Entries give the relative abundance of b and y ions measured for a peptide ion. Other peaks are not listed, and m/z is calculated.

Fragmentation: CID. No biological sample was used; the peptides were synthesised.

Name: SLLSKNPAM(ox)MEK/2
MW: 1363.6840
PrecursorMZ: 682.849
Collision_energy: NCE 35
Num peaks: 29
201.123 6 b2
276.155 5 y2
314.207 9 b3
322.192 1 b6(2+)
361.664 1 y6(2+)
401.239 18 b4
406.237 1 b8(2+)
407.196 10 y3
479.755 3 b9(2+)
482.733 11 y8(2+)
526.249 28 y9(2+)
529.334 14 b5
545.275 3 b10(2+)
554.231 11 y4
582.791 79 y10(2+)
609.797 4 b11(2+)
625.268 14 y5
639.333 8 y11(2+)
643.377 39 b6
722.321 64 y6
740.430 2 b7
811.467 7 b8
836.364 100 y7
958.503 6 b9
964.459 26 y8
1051.491 35 y9
1089.543 8 b10
1164.575 9 y10
1218.586 14 b11

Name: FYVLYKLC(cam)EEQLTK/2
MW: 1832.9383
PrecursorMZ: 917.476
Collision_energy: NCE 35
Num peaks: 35
311.139 25 b2
361.245 7 y3
410.207 27 b3
454.213 3 y7(2+)
464.271 1 b7(2+)
489.303 10 y4
523.292 15 b4
544.286 4 b8(2+)
574.803 7 y9(2+)
618.346 23 y5
656.334 11 y10(2+)
673.328 2 b10(2+)
686.355 20 b5
712.876 31 y11(2+)
737.358 6 b11(2+)
747.388 16 y6
762.411 43 y12(2+)
793.900 8 b12(2+)
814.450 10 b6
843.942 15 y13(2+)
844.424 15 b13(2+)
907.419 49 y7
927.534 27 b7
1020.503 100 y8
1087.564 10 b8
1148.598 80 y9
1216.607 17 b9
1311.661 70 y10
1345.650 15 b10
1424.745 24 y11
1473.708 9 b11
1523.814 5 y12
1586.792 16 b12
1686.877 1 y13
1687.840 7 b13

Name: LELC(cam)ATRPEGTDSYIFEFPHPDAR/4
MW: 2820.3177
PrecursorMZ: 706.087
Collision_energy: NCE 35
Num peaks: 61
231.454 1 y6(3+)
243.134 7 b2
246.156 5 y2
298.151 1 y5(2+)
323.491 1 y8(3+)
346.677 1 y6(2+)
356.218 2 b3
361.183 1 y3
372.514 1 y9(3+)
410.208 1 y10(3+)
420.212 2 y7(2+)
422.721 4 b7(2+)
458.236 2 y4
464.563 1 y11(3+)
471.247 1 b8(2+)
484.733 1 y8(2+)
493.574 1 y12(3+)
516.249 3 b4
558.267 3 y9(2+)
564.279 1 b10(2+)
584.606 1 y15(3+)
587.286 3 b5
595.295 2 y5
659.971 5 y17(3+)
672.317 3 b12(2+)
688.333 16 b6
692.347 8 y6
715.833 1 b13(2+)
739.857 3 y12(2+)
745.687 18 y19(3+)
769.366 24 y20(3+)
788.704 8 b20(3+)
797.364 5 b14(2+)
797.370 5 y13(2+)
822.710 32 y21(3+)
839.416 3 y7
844.435 4 b7
847.894 1 y14(2+)
859.397 6 b22(3+)
860.404 100 y22(3+)
903.419 9 y23(3+)
927.441 2 b16(2+)
941.487 1 b8
968.458 1 y8
989.453 8 y17(2+)
991.962 2 b17(2+)
1065.496 1 b18(2+)
1067.503 1 y18(2+)
1070.530 1 b9
1114.022 1 b19(2+)
1115.527 1 y9
1127.551 1 b10
1153.545 1 y20(2+)
1182.552 1 b20(2+)
1228.599 1 b11
1228.611 1 y10
1233.561 1 y21(2+)
1290.103 1 y22(2+)
1354.624 1 y23(2+)
1593.721 1 b14
1593.733 1 y13

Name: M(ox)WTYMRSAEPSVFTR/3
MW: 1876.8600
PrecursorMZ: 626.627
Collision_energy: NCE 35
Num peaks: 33
212.121 1 y3(2+)
276.167 3 y2
334.122 23 b2
353.698 52 y6(2+)
418.219 4 y7(2+)
423.235 27 y3
435.170 8 b3
443.191 2 b6(2+)
486.707 5 b7(2+)
497.254 9 y9(2+)
522.226 25 b8(2+)
522.303 25 y4
575.304 11 y10(2+)
586.747 54 b9(2+)
598.233 17 b4
609.336 67 y5
635.273 1 b10(2+)
640.824 9 y11(2+)
706.388 54 y6
722.356 44 y12(2+)
728.323 1 b12(2+)
729.273 8 b5
772.880 100 y13(2+)
835.431 18 y7
852.381 2 b14(2+)
865.920 4 y14(2+)
885.375 8 b6
906.468 1 y8
972.407 1 b7
993.500 4 y9
1043.444 5 b8
1149.601 1 y10
1172.486 8 b9

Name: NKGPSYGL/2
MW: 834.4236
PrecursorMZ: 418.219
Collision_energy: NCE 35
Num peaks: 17
132.102 6 y1
189.123 17 y2
199.113 1 b4(2+)
243.145 32 b2
300.167 9 b3
324.161 1 b6(2+)
352.187 16 y3
352.672 16 b7(2+)
361.198 2 y7(2+)
397.219 2 b4
439.219 2 y4
484.251 10 b5
536.271 13 y5
593.293 100 y6
647.315 26 b6
704.336 23 b7
721.388 4 y7

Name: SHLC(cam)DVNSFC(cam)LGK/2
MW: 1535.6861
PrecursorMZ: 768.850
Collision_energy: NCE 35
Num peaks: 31
225.098 17 b2
317.218 6 y3
338.182 37 b3
356.178 1 y6(2+)
413.200 1 y7(2+)
413.679 1 b7(2+)
457.195 1 b8(2+)
462.734 1 y8(2+)
477.249 16 y4
498.213 13 b4
520.247 2 y9(2+)
600.263 2 y10(2+)
613.240 21 b5
624.317 9 y5
656.805 7 y11(2+)
667.287 2 b11(2+)
695.798 6 b12(2+)
711.349 22 y6
712.308 35 b6
725.334 27 y12(2+)
825.392 38 y7
826.351 23 b7
913.383 11 b8
924.461 28 y8
1039.488 32 y9
1060.452 12 b9
1199.518 85 y10
1220.482 12 b10
1312.602 100 y11
1333.566 20 b11
1390.588 10 b12

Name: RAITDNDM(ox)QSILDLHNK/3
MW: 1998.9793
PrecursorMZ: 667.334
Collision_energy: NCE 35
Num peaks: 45
199.611 1 y3(2+)
228.146 3 b2
256.153 1 y4(2+)
261.156 14 y2
279.156 1 b5(2+)
336.177 2 b6(2+)
341.230 18 b3
370.208 9 y6(2+)
393.691 8 b7(2+)
398.215 17 y3
426.751 7 y7(2+)
442.277 9 b4
467.208 19 b8(2+)
470.267 12 y8(2+)
511.299 38 y4
531.238 13 b9(2+)
534.296 13 y9(2+)
557.304 42 b5
574.754 43 b10(2+)
607.814 45 y10(2+)
626.326 48 y5
631.296 15 b11(2+)
671.347 6 b6
687.838 7 b12(2+)
722.348 18 y12(2+)
739.410 100 y6
745.351 18 b13(2+)
779.862 2 y13(2+)
786.374 49 b7
801.893 3 b14(2+)
830.386 4 y14(2+)
852.494 39 y7
870.423 30 b15(2+)
922.446 9 y16(2+)
933.409 22 b8
939.526 56 y8
1061.468 12 b9
1067.584 9 y9
1148.500 10 b10
1214.620 1 y10
1261.584 4 b11
1329.647 1 y11
1374.668 1 b12
1489.695 2 b13
1602.779 2 b14

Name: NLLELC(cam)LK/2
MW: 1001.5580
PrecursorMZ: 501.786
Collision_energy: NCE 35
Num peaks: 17
147.113 1 y1
228.134 26 b2
260.197 2 y2
267.159 1 y4(2+)
331.681 1 y5(2+)
341.218 21 b3
388.223 2 y6(2+)
420.228 7 y3
444.765 3 y7(2+)
470.261 9 b4
533.312 14 y4
583.345 4 b5
662.354 41 y5
743.376 2 b6
775.438 100 y6
856.460 3 b7
888.522 1 y7

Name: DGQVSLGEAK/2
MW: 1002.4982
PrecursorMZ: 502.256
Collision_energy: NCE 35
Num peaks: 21
147.113 1 y1
173.056 3 b2
218.150 9 y2
259.153 1 y5(2+)
301.114 38 b3
347.193 6 y3
352.203 1 y7(2+)
400.183 36 b4
404.214 29 y4
416.232 16 y8(2+)
444.743 3 y9(2+)
487.215 6 b5
517.298 16 y5
600.299 8 b6
604.330 100 y6
657.320 4 b7
703.398 69 y7
786.363 9 b8
831.457 1 y8
857.400 4 b9
888.479 1 y9

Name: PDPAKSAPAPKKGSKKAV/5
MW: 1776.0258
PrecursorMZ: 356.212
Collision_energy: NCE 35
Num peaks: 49
118.086 1 y1
159.113 2 y3(2+)
189.123 1 y2
213.087 100 b2
223.160 1 y4(2+)
239.825 1 y7(3+)
255.140 3 b5(2+)
266.676 1 y5(2+)
295.187 1 y6(2+)
298.656 4 b6(2+)
310.140 4 b3
314.875 13 y9(3+)
317.218 1 y3
334.174 17 b7(2+)
359.235 2 y7(2+)
370.905 42 y11(3+)
381.177 10 b4
382.701 13 b8(2+)
394.584 7 y12(3+)
396.896 1 b12(3+)
415.903 26 b13(3+)
418.219 5 b9(2+)
423.594 21 y13(3+)
444.914 1 b14(3+)
445.313 1 y4
466.293 11 y14(3+)
466.745 11 b10(2+)
471.808 30 y9(2+)
487.612 1 b15(3+)
489.972 66 y15(3+)
507.327 4 y10(2+)
509.272 3 b5
522.323 1 y16(3+)
530.310 1 b16(3+)
530.793 1 b11(2+)
532.345 1 y5
553.990 1 b17(3+)
555.853 24 y11(2+)
560.665 1 y17(3+)
589.367 2 y6
591.372 1 y12(2+)
596.304 1 b6
623.351 1 b13(2+)
634.888 3 y13(2+)
667.341 1 b7
717.462 2 y7
730.915 1 b15(2+)
835.431 1 b9
942.609 1 y9

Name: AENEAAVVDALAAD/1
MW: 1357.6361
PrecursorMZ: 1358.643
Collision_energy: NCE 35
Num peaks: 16
444.173 1 b4
515.210 1 b5
586.247 1 b6
674.336 2 y7
685.315 4 b7
773.404 1 y8
784.384 8 b8
844.441 1 y9
899.411 5 b9
915.478 1 y10
970.448 17 b10
1044.521 1 y11
1083.532 60 b11
1154.569 89 b12
1158.564 1 y12
1225.606 100 b13

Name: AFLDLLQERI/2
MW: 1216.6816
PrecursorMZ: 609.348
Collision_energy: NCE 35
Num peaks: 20
219.113 8 b2
288.203 7 y2
332.197 6 b3
386.240 1 y6(2+)
417.246 19 y3
447.224 9 b4
500.295 19 y8(2+)
543.801 100 b9(2+)
545.304 41 y4
560.308 20 b5
573.830 2 y9(2+)
658.388 29 y5
673.392 24 b6
771.472 12 y6
801.451 11 b7
886.499 25 y7
930.493 6 b8
999.583 14 y8
1086.594 3 b9
1146.652 1 y9

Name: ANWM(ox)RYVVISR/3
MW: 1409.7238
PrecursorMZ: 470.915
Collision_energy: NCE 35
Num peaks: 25
175.119 16 y1
186.087 14 b2
188.121 1 y3(2+)
237.655 10 y4(2+)
262.151 17 y2
287.190 3 y5(2+)
338.155 5 b5(2+)
372.167 5 b3
375.235 78 y3
419.687 36 b6(2+)
446.772 41 y7(2+)
474.303 6 y4
518.755 46 b8(2+)
519.202 46 b4
520.289 30 y8(2+)
573.372 27 y5
575.297 10 b9(2+)
613.329 100 y9(2+)
618.813 4 b10(2+)
670.351 7 y10(2+)
736.435 3 y6
838.366 11 b6
892.536 1 y7
937.435 10 b7
1036.503 1 b8

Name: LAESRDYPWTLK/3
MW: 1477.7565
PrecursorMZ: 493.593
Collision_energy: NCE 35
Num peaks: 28
147.113 1 y1
185.128 7 b2
260.197 1 y2
279.156 1 b5(2+)
314.171 1 b3
322.692 3 y5(2+)
336.669 1 b6(2+)
361.245 1 y3
401.203 1 b4
404.224 7 y6(2+)
418.201 2 b7(2+)
461.737 1 y7(2+)
466.727 1 b8(2+)
539.788 1 y8(2+)
547.324 1 y4
557.304 1 b5
559.767 1 b9(2+)
610.291 1 b10(2+)
644.377 7 y5
647.825 100 y10(2+)
666.833 1 b11(2+)
672.331 1 b6
683.344 47 y11(2+)
807.440 1 y6
835.394 2 b7
922.467 1 y7
1118.526 1 b9
1219.574 1 b10